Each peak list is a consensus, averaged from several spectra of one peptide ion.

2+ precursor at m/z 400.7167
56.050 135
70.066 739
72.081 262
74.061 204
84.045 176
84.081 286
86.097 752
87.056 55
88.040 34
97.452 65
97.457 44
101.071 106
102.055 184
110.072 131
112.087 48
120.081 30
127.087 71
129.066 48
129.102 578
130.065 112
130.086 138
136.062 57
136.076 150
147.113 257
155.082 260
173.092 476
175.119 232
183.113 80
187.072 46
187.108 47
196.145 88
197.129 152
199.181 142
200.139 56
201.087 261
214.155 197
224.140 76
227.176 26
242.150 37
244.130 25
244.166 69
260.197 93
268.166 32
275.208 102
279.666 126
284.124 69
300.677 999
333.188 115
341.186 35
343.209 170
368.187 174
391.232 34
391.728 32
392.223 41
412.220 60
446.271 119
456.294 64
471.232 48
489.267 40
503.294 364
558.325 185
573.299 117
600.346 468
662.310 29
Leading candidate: AEPGLASR
Confidence: 99%
PTMs: none | Elemental formula: C33H57N11O12 | Calculated monoisotopic mass: 799.4188 Da | Intensity explained: 52% | Protein: Esterase YpfH (ypfH, P76561) | Residues: 123-130 | Organism: Escherichia coli
Matched peaks: [(300.677, "y6 2+"), (86.097, "imm L/I"), (70.066, "imm P"), (173.092, "a2"), (600.346, "y6"), (503.294, "y5"), (201.087, "b2"), (155.082, "internal PG"), (175.119, "y1"), (102.055, "imm E"), (84.045, "imm E-H2O"), (446.271, "y4"), (333.188, "y3"), (127.087, "internal PG-CO"), (284.124, "internal EPG"), (112.087, "imm R-NH3"), (242.150, "internal GLA"), (268.166, "internal PGL")]

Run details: The biological source of the sample is Escherichia coli. Fragmentation = HCD.